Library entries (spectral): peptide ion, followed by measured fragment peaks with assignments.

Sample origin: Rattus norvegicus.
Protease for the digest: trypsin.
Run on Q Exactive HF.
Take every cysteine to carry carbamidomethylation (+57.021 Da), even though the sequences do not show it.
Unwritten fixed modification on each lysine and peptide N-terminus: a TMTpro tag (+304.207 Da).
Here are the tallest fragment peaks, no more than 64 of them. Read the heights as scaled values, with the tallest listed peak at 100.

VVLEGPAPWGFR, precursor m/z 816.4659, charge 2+
110.071	10	?
120.081	9	Imm-F
136.076	4	?
158.092	2	y1-NH3
159.092	4	Imm-W
175.119	11	y1
230.170	8	?
232.177	3	?
233.180	6	?
256.145	2	?
284.139	3	?
305.214	11	intact tag
323.225	17	?
341.161	2	PWG internal
348.257	5	?
376.253	3	?
376.288	8	a1
388.288	2	?
404.283	20	b1
418.299	3	?
440.283	3	?
451.320	9	?
503.273	2	?
503.351	11	b2
522.357	3	?
560.373	2	?
590.346	4	?
602.309	2	?
616.436	7	b3
645.315	9	y5-NH3
662.340	5	y5
677.416	3	?
727.407	4	?
745.478	10	b4
800.384	4	?
802.500	7	b5
826.480	4	?
830.430	6	y7
840.492	2	?
870.424	5	y8-NH3
887.452	38	y8
942.595	3	a7
970.590	10	b7
1016.494	10	y9
1129.580	15	y10
1147.735	2	?
1228.648	25	y11
1327.717	5	?
1384.744	2	?
1399.756	6	?
1402.763	6	?
1418.828	3	?
1428.809	2	?
1446.821	4	?
1453.765	7	?
1456.774	12	?
1470.786	90	?
1474.799	100	?
1500.789	12	?
1531.908	5	?
1559.907	4	?
1613.918	2	?
1631.930	95	parent
2224.114	2	?
Est. probability: 0.99

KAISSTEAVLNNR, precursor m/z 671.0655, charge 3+
110.071	8	?
175.119	4	y1
230.170	4	?
232.177	2	?
233.180	2	?
272.135	1	y2-NH3
305.214	3	intact tag
323.225	5	?
348.256	1	?
386.178	1	y3-NH3
388.288	1	?
403.204	1	y3
434.257	1	?
451.320	4	?
516.289	2	y4
538.352	1	?
547.343	2	?
577.382	1	?
579.383	3	?
625.384	2	?
646.410	5	?
686.394	5	y6
737.516	2	b1
763.509	2	?
779.368	2	?
783.467	3	?
808.553	3	b2
815.437	2	y7
892.447	1	?
893.642	2	a3
916.482	2	y8
921.638	3	b3
1003.517	4	y9
1008.669	2	b4
1090.549	10	y10
1196.750	1	b6
1203.634	4	y11
1236.692	2	?
1274.670	8	y12
1325.791	5	b7
1396.829	9	b8
1495.897	4	b9
1546.835	1	?
1618.870	2	?
1623.892	2	?
1672.882	3	?
1677.902	4	?
1688.908	3	?
1690.908	15	?
1694.926	4	?
1695.927	7	?
1698.935	4	?
1699.934	5	?
1706.974	2	?
1718.905	3	?
1723.921	1	?
1779.001	3	?
1782.017	3	?
1834.014	8	?
1851.044	100	?
1880.043	5	?
1993.155	2	?
2011.180	48	parent
Est. probability: 0.99

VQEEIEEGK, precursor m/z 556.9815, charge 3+
110.071	13	?
120.081	1	?
141.066	1	?
167.081	1	?
169.061	2	?
185.165	1	?
188.647	2	?
194.648	3	?
195.076	3	?
197.128	3	?
213.087	4	?
213.160	2	?
215.139	5	EI-CO internal
225.123	1	EI-H2O internal
226.163	6	y1++
230.170	5	?
231.097	4	EE-CO internal
232.177	2	?
233.180	3	?
237.135	1	?
241.082	14	EE-H2O internal
243.134	5	EI internal
259.092	10	EE internal
305.214	10	intact tag
323.225	4	?
352.114	3	?
376.288	5	a1
388.288	5	?
401.235	1	?
403.279	2	?
404.283	33	b1
418.297	1	?
421.311	2	?
440.282	1	?
451.320	21	y1
504.346	1	a2
507.338	3	?
508.341	63	y2
531.337	1	?
532.341	34	b2
566.347	2	?
619.373	9	y3-H2O
633.389	5	a3
637.384	30	y3
644.357	2	b3-NH3
660.381	2	?
661.384	50	b3
663.400	7	?
664.402	8	?
730.405	2	?
748.416	7	y4-H2O
762.431	14	a4
765.423	1	?
766.426	21	y4
772.417	2	b4-H2O
773.400	1	b4-NH3
789.424	4	?
790.426	100	b4
857.503	1	?
875.516	3	a5
879.510	3	y5
885.498	1	b5-H2O
903.510	11	b5
1032.552	4	b6
Est. probability: 0.99

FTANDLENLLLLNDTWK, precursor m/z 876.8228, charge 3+
120.081	3	Imm-F
159.092	3	Imm-W
199.180	4	LL-CO internal
200.139	4	NL-CO internal
201.123	2	?
226.082	5	EN-H2O internal
227.175	4	LL internal
228.134	4	NL internal
230.077	5	ND internal
230.170	3	?
233.180	2	?
243.134	4	LE internal
244.093	6	EN internal
305.215	4	intact tag
341.218	2	NLL internal
343.161	2	NDL internal
348.257	11	?
357.177	5	LEN internal
358.161	2	DLE internal
366.267	2	?
388.288	3	?
451.320	37	y1
452.283	9	b1
472.204	2	NDLE internal
539.281	2	?
553.331	9	b2
606.357	2	b3-H2O
624.368	14	b3
637.399	27	y2
738.408	10	b4
738.448	18	y3
835.468	3	y4-H2O
836.409	4	b5-NH3
852.433	2	?
853.434	100	b5
921.500	5	?
949.497	3	b6-NH3
949.504	4	y5-H2O
950.492	7	y5-NH3
966.522	52	b6
978.487	3	?
1062.590	2	y6-H2O
1063.577	6	y6-NH3
1067.570	2	a7
1078.538	5	b7-NH3
1080.602	20	y6
1091.573	2	?
1095.565	60	b7
1164.587	2	?
1176.661	4	y7-NH3
1181.613	3	a8
1190.594	2	?
1192.584	6	b8-NH3
1193.687	11	y7
1209.607	47	b8
1277.670	2	?
1289.746	2	y8-NH3
1294.699	3	a9
1304.674	8	b9-H2O
1306.772	4	y8
1322.692	97	b9
1390.756	3	?
1435.777	9	b10
1548.862	2	b11
Est. probability: 0.99